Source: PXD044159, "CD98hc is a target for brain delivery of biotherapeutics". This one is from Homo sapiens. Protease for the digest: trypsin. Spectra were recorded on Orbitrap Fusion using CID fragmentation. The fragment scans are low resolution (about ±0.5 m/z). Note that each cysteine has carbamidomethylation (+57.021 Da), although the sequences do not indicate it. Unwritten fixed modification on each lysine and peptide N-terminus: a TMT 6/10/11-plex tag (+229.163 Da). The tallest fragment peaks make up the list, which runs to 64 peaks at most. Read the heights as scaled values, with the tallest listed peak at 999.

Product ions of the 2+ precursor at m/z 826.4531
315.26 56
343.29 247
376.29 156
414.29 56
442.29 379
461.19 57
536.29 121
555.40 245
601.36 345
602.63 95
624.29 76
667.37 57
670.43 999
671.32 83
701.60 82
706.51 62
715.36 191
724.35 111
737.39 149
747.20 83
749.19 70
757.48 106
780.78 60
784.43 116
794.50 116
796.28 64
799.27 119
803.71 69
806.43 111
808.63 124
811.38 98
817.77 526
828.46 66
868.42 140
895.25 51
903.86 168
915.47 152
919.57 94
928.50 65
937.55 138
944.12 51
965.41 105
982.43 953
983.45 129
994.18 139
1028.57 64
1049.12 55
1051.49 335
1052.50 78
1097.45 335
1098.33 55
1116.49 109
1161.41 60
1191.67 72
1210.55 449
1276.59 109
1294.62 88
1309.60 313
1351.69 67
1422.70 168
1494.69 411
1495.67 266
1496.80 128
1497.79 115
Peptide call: LVIDNGSGMCK - 99%
PTMs: only the fixed ones
Chemical formula: C64[13C]8H124N16[15N]2O21S2
Monoisotopic mass: 1650.8839 Da
Error: +4.7 ppm
Share of listed intensity explained: 56%
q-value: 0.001
Neutral mass: 1650.892 Da
Peptide ends: one end was not made by the enzyme
Ion assignments: a1 = 315.26, b1 = 343.29, y1 = 376.29, a2 = 414.29, b2 = 442.29, y2 = 536.29, b3 = 555.40, y3 = 667.37, b4 = 670.43, b4 13C = 671.32, y4 = 724.35, b5 = 784.43, y5 = 811.38, parent-H2O²⁺ = 817.77, y6 = 868.42, b7 = 928.50, y7-NH3 = 965.41, y7 = 982.43, y7 13C = 983.45, y8 = 1097.45, y8 13C = 1098.33, b9 = 1116.49, y9 = 1210.55, b10 = 1276.59, y10 = 1309.60